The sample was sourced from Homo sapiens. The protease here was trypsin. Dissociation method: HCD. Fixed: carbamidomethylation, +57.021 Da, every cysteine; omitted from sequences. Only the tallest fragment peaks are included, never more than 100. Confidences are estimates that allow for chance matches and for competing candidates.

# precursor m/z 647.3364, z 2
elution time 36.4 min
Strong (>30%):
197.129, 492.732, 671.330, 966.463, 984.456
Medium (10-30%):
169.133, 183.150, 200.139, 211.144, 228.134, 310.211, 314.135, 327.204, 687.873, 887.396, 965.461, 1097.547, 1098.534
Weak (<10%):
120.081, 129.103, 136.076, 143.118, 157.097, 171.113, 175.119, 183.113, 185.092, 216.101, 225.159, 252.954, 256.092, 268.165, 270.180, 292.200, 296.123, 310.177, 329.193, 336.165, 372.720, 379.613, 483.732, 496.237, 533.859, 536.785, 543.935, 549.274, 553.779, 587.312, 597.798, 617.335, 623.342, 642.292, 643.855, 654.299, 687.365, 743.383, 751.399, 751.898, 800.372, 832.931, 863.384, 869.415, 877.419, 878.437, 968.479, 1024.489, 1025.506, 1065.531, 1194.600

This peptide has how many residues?
It has 12 residues.

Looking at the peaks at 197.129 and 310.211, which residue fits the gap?
A gap of 113.082 fits leucine or isoleucine (L/I), residue mass 113.084.

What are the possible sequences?
VPLPSEPMNPGR
How sure: firm, 99%
Alternative assignments: none in contention

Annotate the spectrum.
int(PS-CO) (157.097), a2 (169.133), y1 (175.119), int(PL-CO) (183.150), int(PS) (185.092), b2 (197.129), int(PL) (211.144), b3-H2O (292.200), int(PSE-H2O) (296.123), b3 (310.211), int(PSE) (314.135), y3 (329.193), y6²⁺ (336.165), y9-H2O²⁺ (483.732), y9²⁺ (492.732), y10²⁺ (549.274), y11²⁺ (597.798), b6 (623.342), y6-NH3 (654.299), y6 (671.330), y7 (800.372), y8 (887.396), y9 (984.456), y10 (1097.547), y11 (1194.600)